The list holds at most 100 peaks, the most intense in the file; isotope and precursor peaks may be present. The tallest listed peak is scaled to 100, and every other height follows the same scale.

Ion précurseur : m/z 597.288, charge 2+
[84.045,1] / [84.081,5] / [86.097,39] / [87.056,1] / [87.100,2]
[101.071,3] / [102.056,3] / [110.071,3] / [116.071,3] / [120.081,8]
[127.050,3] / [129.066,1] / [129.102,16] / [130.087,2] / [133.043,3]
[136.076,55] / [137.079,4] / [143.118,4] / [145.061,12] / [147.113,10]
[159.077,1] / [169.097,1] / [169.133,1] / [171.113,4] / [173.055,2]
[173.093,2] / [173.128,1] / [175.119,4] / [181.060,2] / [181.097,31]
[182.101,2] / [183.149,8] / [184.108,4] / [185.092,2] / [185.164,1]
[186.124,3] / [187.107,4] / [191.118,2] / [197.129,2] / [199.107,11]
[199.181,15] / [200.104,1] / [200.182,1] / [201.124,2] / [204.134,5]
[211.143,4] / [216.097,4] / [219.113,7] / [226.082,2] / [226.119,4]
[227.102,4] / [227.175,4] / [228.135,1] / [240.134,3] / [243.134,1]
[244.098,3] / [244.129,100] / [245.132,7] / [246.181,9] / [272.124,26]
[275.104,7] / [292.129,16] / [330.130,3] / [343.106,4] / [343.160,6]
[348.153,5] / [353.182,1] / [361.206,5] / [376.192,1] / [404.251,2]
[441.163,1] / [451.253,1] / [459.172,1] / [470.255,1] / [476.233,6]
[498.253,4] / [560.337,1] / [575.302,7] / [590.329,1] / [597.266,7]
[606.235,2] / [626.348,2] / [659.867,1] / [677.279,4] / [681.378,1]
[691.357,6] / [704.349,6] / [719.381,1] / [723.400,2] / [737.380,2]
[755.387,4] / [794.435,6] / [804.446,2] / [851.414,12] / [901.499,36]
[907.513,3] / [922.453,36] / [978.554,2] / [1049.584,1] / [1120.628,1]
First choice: [Carbamidomethyl]-DVAFEVDDVK
Reliability: 80%
Alternatives: D[Carbamidomethyl]VAFEVDDVK (prob. 10%)
Neutral mass: 1192.561 Da
Fragment assignments for the first candidate: 147.113 -> y1 | 246.181 -> y2 | 361.206 -> y3 | 476.233 -> y4 | 575.302 -> y5 | 704.349 -> y6 | 851.414 -> y7 | 922.453 -> y8 | 173.055 -> b1 | 272.124 -> b2 | 343.160 -> b3 | 129.102 -> y1-18 | 130.087 -> y1-17 | 145.061 -> a1 | 244.129 -> a2 | 330.130 -> internal-VDD | 348.153 -> internal-AFE | 459.172 -> internal-EVDD | 84.045 -> immonium E-18 | 84.081 -> immonium K-17 | 102.056 -> immonium E | 120.081 -> immonium F | 245.132 -> a2 isotope

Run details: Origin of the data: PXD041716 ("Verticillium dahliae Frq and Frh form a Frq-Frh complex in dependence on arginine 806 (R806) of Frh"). The sample was obtained from Verticillium dahliae JR2. Experimental condition: strain: JR2; material: mycelium; medium: simulated xylem medium; time: 2 days; extract: GFP pull-down eluate. enzyme=trypsin. Data were collected on Q Exactive HF. Note that fragments of known charge are reported as if singly charged.